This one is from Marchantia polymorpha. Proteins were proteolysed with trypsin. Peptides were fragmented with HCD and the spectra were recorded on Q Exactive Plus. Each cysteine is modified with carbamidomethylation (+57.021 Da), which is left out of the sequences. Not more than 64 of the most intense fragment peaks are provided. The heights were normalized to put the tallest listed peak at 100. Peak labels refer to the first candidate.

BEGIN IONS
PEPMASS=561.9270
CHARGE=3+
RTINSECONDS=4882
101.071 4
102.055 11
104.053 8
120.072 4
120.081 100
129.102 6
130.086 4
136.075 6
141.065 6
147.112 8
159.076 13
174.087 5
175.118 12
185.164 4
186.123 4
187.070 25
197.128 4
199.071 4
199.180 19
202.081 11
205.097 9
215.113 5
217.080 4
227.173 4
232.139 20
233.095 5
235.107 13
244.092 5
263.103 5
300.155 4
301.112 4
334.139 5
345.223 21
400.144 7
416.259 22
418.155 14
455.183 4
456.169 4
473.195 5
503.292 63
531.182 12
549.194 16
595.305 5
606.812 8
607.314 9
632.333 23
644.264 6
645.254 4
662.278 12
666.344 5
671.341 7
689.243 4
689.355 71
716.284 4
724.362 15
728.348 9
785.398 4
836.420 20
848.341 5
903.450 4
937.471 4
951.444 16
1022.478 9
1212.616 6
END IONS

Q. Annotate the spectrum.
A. 175.118 y1 +R; 232.139 y2 +G; 345.223 y3 +I; 416.259 y4 +A; 503.292 y5 +S; 632.333 y6 +E; 689.355 y7 +G; 836.420 y8 +F; 951.444 y9 +D; 1022.478 y10 +A; 202.081 b2 +NS; 418.155 b4 +DT; 549.194 b5 +M; 662.278 b6 +I; 848.341 b8 +AD; 215.113 y2-NH3; 671.341 y7-H2O; 400.144 b4-H2O; 531.182 b5-H2O; 644.264 b6-H2O; 645.254 b6-NH3; 716.284 b7-NH3; 174.087 a2; 141.065 internal SA-H2O; 159.076 internal SA; 187.070 internal AD; 199.071 internal DT-H2O; 205.097 internal FG; 217.080 internal DT; 233.095 internal TM; 235.107 internal DF-CO; 263.103 internal DF; 300.155 internal IAD; 334.139 internal ADF; 102.055 imm(E); 104.053 imm(M); 120.081 imm(F)

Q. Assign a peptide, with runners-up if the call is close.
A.
1. NSDTMIADFGESAIGR - 0.99

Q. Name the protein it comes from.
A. Alkaline/neutral invertase (AXG93_2528s2080, A0A176WNW2), residues 218 to 233.